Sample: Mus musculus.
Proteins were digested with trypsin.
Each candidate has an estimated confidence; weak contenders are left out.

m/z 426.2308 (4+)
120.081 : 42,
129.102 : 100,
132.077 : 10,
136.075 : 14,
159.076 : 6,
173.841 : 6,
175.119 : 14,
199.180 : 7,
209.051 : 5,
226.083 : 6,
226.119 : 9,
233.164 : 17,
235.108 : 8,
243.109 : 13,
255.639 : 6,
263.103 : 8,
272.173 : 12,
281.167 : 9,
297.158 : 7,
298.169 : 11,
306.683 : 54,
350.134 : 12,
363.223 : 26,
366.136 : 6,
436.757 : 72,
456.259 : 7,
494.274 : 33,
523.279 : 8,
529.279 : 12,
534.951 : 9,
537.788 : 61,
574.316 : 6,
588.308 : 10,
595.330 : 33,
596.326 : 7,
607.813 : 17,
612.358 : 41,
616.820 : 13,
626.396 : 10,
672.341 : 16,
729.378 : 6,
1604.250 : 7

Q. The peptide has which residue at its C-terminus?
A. That is arginine (R).

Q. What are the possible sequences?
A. {"VKNQGTSDFLPSRPR": 0.99}

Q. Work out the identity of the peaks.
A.
F immonium: 120.081
internal GT: 159.076
y1: 175.119
internal DF-CO: 235.108
internal NQ: 243.109
b5-NH3++: 255.639
internal DF: 263.103
y2: 272.173
y5-NH3++: 298.169
y5++: 306.683
internal SDF: 350.134
y6++: 363.223
y7++: 436.757
y8++: 494.274
y9-NH3++: 529.279
y14+++: 534.951
y9++: 537.788
y10++: 588.308
y5-NH3: 595.330
y11-H2O++: 607.813
y5: 612.358
y11++: 616.820
y12-NH3++: 672.341